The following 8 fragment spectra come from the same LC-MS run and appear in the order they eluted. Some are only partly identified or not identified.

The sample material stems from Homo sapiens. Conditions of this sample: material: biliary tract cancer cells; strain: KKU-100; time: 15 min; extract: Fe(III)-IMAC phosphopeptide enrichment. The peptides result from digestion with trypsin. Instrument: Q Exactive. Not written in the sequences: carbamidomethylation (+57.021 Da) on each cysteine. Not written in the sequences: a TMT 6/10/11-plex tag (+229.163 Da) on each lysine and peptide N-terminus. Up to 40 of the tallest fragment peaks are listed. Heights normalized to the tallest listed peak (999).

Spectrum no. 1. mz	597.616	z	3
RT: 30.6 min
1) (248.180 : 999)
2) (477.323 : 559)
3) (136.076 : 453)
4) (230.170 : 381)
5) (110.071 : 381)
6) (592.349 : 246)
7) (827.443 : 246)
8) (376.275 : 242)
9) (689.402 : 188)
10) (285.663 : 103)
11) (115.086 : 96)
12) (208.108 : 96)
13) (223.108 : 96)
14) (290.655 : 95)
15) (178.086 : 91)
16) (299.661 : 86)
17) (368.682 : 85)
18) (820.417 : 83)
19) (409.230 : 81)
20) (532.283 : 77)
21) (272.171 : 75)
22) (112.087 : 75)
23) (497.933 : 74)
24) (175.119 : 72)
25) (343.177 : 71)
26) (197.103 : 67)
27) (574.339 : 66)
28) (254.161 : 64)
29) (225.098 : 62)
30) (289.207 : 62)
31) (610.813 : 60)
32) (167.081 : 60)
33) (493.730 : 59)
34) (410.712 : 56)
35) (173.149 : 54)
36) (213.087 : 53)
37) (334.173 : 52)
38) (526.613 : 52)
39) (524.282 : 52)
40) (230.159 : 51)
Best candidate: YS[Phospho]HSGSSSPDTK
ID confidence: very weak
Could also be: YSHS[Phospho]GSSSPDTK [very weak]; YSHSGSSS[Phospho]PDTK [very weak]; Y[Phospho]SHSGSSSPDTK [very weak]
Localization is not certain.
What each peak is for the leading candidate:
| m/z | ion |
|---|---|
| 110.071 | imm. H |
| 136.076 | imm. Y |
| 230.159 | y(2)-H2O++ |
| 230.170 | tag ion |
| 376.275 | y(1)+ |
| 477.323 | y(2)+ |
| 574.339 | y(3)-H2O+ |
| 592.349 | y(3)+ |
| 689.402 | y(4)+ |

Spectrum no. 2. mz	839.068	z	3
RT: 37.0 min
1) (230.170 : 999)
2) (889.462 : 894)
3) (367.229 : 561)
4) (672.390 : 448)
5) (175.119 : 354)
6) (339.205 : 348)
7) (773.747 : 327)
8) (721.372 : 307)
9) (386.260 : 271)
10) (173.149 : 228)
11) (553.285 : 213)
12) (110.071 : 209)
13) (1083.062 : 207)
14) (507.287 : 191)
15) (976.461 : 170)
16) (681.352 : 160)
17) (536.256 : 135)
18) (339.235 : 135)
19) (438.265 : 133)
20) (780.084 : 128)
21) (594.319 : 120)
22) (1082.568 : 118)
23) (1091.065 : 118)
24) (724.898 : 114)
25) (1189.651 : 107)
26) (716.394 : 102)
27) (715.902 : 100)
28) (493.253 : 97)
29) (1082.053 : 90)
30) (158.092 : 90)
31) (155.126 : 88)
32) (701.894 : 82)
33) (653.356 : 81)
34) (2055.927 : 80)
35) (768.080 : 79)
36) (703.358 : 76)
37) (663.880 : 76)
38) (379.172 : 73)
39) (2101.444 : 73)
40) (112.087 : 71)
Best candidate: HASSS[Phospho]PES[Phospho]PKPAPAPGSHR
ID confidence: weak
Could also be: HASS[Phospho]SPES[Phospho]PKPAPAPGSHR [very weak]; HAS[Phospho]SSPES[Phospho]PKPAPAPGSHR [very weak]
Localization is not certain.
What each peak is for the leading candidate:
| m/z | ion |
|---|---|
| 110.071 | imm. H |
| 112.087 | imm. R-NH3 |
| 158.092 | y(1)-NH3+ |
| 175.119 | y(1)+ |
| 230.170 | tag ion |
| 339.235 | a(1)+ |
| 367.229 | b(1)+ |
| 379.172 | PGSH internal |
| 438.265 | b(2)+ |
| 507.287 | b(3)-H2O+ |
| 536.256 | y(5)-NH3+ |
| 553.285 | y(5)+ |
| 594.319 | b(4)-H2O+ |
| 663.880 | y(11)-NH3++ |
| 672.390 | y(11)++ |
| 681.352 | b(5)-H3PO4+ |
| 703.358 | y(7)-H2O+ |
| 721.372 | y(7)+ |
| 889.462 | y(9)+ |

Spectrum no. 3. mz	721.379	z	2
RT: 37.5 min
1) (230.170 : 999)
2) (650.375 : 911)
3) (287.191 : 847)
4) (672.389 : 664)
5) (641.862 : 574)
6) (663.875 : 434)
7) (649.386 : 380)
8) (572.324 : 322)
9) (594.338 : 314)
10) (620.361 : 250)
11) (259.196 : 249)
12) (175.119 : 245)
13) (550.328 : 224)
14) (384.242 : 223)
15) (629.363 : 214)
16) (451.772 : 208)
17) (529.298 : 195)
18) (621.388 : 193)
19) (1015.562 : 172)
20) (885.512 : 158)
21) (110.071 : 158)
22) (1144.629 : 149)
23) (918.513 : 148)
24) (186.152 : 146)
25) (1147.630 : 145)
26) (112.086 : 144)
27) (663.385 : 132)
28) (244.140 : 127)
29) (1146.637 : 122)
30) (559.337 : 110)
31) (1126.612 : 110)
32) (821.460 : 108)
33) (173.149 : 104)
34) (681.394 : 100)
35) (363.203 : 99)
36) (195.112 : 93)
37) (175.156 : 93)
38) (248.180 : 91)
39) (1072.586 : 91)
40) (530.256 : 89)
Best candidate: GPPPAPRPTS[Phospho]R
ID confidence: strong
Could also be: GPPPAPRPT[Phospho]SR [very weak]
Localization is not certain.
What each peak is for the leading candidate:
| m/z | ion |
|---|---|
| 112.086 | imm. R-NH3 |
| 175.119 | y(1)+ |
| 230.170 | tag ion |
| 244.140 | y(2)-H3PO4+ |
| 259.196 | a(1)+ |
| 287.191 | b(1)+ |
| 363.203 | PPPA internal |
| 384.242 | b(2)+ |
| 451.772 | b(7)++ |
| 529.298 | y(10)-H3PO4++ |
| 621.388 | a(5)+ |
| 649.386 | b(5)+ |
| 672.389 | precursor-H3PO4++ |
| 885.512 | b(7)-NH3+ |

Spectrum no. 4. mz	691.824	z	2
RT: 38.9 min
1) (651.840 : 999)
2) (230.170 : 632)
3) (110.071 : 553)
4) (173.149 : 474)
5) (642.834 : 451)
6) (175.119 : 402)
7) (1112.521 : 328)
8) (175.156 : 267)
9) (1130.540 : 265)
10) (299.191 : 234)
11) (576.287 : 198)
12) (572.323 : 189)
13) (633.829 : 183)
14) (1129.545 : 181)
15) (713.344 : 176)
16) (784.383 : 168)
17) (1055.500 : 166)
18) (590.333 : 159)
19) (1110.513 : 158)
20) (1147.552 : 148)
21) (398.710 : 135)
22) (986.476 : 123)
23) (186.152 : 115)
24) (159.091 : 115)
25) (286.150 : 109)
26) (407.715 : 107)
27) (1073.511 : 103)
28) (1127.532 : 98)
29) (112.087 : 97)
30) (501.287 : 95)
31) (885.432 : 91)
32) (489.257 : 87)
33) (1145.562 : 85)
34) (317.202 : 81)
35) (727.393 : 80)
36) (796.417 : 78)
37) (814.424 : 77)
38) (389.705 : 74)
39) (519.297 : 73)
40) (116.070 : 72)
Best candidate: S[Phospho]TTAHSWQR
ID confidence: strong
Could also be: ST[Phospho]TAHSWQR [very weak]
Localization is not certain.
What each peak is for the leading candidate:
| m/z | ion |
|---|---|
| 110.071 | imm. H |
| 112.087 | imm. R-NH3 |
| 159.091 | imm. W |
| 175.119 | y(1)+ |
| 230.170 | tag ion |
| 286.150 | y(2)-NH3+ |
| 398.710 | b(6)-H3PO4++ |
| 489.257 | y(3)+ |
| 501.287 | b(3)-H3PO4+ |
| 572.323 | b(4)-H3PO4+ |
| 576.287 | y(4)+ |
| 642.834 | precursor-H3PO4++ |
| 713.344 | y(5)+ |
| 784.383 | y(6)+ |
| 796.417 | b(6)-H3PO4+ |
| 885.432 | y(7)+ |
| 986.476 | y(8)+ |

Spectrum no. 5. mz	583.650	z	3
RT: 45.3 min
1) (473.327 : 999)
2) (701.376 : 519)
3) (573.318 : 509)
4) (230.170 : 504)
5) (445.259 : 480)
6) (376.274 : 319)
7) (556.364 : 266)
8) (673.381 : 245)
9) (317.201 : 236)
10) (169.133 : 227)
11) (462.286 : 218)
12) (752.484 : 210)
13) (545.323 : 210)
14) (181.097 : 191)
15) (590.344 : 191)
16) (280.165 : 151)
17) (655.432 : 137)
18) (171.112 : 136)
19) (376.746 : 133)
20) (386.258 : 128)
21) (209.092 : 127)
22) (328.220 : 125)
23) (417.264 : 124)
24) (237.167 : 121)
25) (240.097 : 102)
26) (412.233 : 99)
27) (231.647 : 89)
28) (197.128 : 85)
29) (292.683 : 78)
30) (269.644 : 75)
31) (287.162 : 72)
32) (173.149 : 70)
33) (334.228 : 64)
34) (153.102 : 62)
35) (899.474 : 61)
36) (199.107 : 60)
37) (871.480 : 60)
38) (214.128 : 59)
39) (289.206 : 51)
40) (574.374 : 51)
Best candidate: SQQQPTPVT[Phospho]PK
ID confidence: very strong
What each peak is:
| m/z | ion |
|---|---|
| 169.133 | PV-CO internal |
| 171.112 | PT-CO internal |
| 181.097 | PT-H2O internal |
| 197.128 | PV internal |
| 199.107 | PT internal |
| 230.170 | tag ion |
| 237.167 | y(2)++ |
| 289.206 | a(1)+ |
| 317.201 | b(1)+ |
| 328.220 | y(4)-H3PO4++ |
| 376.274 | y(1)+ |
| 376.746 | y(5)-H3PO4++ |
| 417.264 | a(2)+ |
| 445.259 | b(2)+ |
| 473.327 | y(2)+ |
| 545.323 | a(3)+ |
| 556.364 | y(3)-H3PO4+ |
| 573.318 | b(3)+ |
| 655.432 | y(4)-H3PO4+ |
| 673.381 | a(4)+ |
| 701.376 | b(4)+ |
| 752.484 | y(5)-H3PO4+ |
| 871.480 | a(6)+ |
| 899.474 | b(6)+ |

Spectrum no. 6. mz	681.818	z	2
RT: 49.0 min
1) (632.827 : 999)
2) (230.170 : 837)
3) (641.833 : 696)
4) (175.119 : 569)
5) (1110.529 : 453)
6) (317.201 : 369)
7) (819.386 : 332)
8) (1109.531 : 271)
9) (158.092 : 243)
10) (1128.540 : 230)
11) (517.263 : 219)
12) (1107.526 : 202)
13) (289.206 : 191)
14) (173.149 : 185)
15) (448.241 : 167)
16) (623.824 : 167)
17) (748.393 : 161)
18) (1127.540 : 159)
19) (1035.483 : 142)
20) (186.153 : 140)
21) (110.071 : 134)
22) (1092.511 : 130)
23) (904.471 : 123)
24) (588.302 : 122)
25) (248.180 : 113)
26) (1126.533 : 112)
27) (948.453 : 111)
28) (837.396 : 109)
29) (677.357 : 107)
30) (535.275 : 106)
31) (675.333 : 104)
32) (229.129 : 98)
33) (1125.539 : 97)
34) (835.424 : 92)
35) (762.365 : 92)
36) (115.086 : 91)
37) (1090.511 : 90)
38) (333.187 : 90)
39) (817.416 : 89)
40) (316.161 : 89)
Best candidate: SMS[Phospho]ASSGLSAR
ID confidence: very strong
What each peak is:
| m/z | ion |
|---|---|
| 158.092 | y(1)-NH3+ |
| 175.119 | y(1)+ |
| 229.129 | y(2)-NH3+ |
| 230.170 | tag ion |
| 289.206 | a(1)+ |
| 316.161 | y(3)-NH3+ |
| 317.201 | b(1)+ |
| 333.187 | y(3)+ |
| 448.241 | b(2)+ |
| 517.263 | b(3)-H3PO4+ |
| 588.302 | b(4)-H3PO4+ |
| 632.827 | precursor-H3PO4++ |
| 675.333 | b(5)-H3PO4+ |
| 677.357 | y(7)+ |
| 748.393 | y(8)+ |
| 762.365 | b(6)-H3PO4+ |
| 817.416 | y(9)-H3PO4+ |
| 819.386 | b(7)-H3PO4+ |
| 948.453 | y(10)-H3PO4+ |

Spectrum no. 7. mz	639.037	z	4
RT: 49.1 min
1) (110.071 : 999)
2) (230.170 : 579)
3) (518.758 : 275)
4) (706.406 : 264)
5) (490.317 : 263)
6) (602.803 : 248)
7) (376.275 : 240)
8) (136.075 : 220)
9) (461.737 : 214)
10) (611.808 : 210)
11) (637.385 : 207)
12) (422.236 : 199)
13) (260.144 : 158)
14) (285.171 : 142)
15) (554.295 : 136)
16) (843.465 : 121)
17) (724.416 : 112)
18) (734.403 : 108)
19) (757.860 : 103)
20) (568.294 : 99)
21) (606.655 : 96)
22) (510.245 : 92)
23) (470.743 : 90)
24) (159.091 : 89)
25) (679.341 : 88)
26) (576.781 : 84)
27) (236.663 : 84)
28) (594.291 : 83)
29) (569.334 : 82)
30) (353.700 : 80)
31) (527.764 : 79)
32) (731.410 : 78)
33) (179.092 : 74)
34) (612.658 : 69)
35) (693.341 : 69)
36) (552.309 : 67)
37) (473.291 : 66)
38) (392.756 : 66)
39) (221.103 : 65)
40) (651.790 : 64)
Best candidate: RNSHTDNVS[Phospho]YEHS[Phospho]FNK
ID confidence: moderate
Could also be: RNS[Phospho]HTDNVSYEHS[Phospho]FNK [very weak]
Localization is not certain.
What each peak is for the leading candidate:
| m/z | ion |
|---|---|
| 110.071 | imm. H |
| 136.075 | imm. Y |
| 230.170 | tag ion |
| 285.171 | b(3)-H2O++ |
| 353.700 | b(4)-H2O++ |
| 376.275 | y(1)+ |
| 422.236 | y(5)-H3PO4++ |
| 461.737 | b(6)-H2O++ |
| 470.743 | b(6)++ |
| 473.291 | y(2)-NH3+ |
| 490.317 | y(2)+ |
| 518.758 | b(7)-H2O++ |
| 527.764 | b(7)++ |
| 568.294 | b(8)-H2O++ |
| 569.334 | b(3)-H2O+ |
| 611.808 | b(9)-H3PO4++ |
| 637.385 | y(3)+ |
| 651.790 | b(9)-H2O++ |
| 693.341 | b(10)-H3PO4++ |
| 757.860 | b(11)-H3PO4++ |
| 843.465 | y(5)-H3PO4+ |

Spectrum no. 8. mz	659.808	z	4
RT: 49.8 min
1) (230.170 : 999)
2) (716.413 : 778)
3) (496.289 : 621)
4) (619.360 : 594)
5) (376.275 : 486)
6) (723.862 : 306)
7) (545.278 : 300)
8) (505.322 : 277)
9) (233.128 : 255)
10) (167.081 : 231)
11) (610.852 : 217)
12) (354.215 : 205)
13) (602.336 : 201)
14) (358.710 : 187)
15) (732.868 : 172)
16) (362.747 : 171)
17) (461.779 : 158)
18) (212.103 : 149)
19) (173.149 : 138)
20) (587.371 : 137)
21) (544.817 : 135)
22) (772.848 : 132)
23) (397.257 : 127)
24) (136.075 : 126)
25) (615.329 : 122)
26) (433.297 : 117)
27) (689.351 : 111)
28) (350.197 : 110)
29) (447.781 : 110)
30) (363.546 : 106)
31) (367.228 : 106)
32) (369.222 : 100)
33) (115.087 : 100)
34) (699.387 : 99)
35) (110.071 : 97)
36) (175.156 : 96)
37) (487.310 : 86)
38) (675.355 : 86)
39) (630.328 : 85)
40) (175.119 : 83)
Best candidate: HKS[Phospho]ES[Phospho]PCESPYPNEK
ID confidence: strong
What each peak is:
| m/z | ion |
|---|---|
| 110.071 | imm. H |
| 136.075 | imm. Y |
| 212.103 | PN internal |
| 230.170 | tag ion |
| 350.197 | y(4)-NH3++ |
| 358.710 | y(4)++ |
| 362.747 | b(2)++ |
| 367.228 | b(1)+ |
| 376.275 | y(1)+ |
| 397.257 | b(3)-H3PO4++ |
| 461.779 | b(4)-H3PO4++ |
| 487.310 | y(2)-H2O+ |
| 505.322 | y(2)+ |
| 545.278 | b(5)-H3PO4++ |
| 602.336 | y(3)-NH3+ |
| 619.360 | y(3)+ |
| 699.387 | y(4)-NH3+ |
| 716.413 | y(4)+ |